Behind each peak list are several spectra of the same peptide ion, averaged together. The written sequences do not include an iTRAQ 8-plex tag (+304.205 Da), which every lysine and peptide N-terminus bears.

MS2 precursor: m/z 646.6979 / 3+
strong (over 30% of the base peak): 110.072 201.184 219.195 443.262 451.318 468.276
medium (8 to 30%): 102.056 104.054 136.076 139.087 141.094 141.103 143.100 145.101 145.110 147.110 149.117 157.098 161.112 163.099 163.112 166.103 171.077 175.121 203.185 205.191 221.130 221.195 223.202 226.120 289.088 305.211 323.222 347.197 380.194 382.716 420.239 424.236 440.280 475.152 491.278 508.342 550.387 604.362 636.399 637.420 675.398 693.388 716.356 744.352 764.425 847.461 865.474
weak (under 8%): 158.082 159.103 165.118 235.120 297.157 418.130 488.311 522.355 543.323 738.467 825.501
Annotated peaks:
y1+ 451.318
y2+ 550.387
y3+ 637.420
y4+ 738.467
y5+ 825.501
b1+ 468.276
b3+ 693.388
b4+ 764.425
b5+ 865.474
b5-H2O+ 847.461
a1+ 440.280
internal PQA 297.157
imm(Y) 136.076
intact tag 305.211
Peptide call: YPQATFTSTSVK
Estimated confidence: firm, 99%
Modified residues: only the fixed ones; Chemical formula: C74[13C]14H140N20[15N]2O26; Cleavages seen: 9 of 11

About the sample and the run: The biological source of the sample is Escherichia coli. Peptides were fragmented with HCD.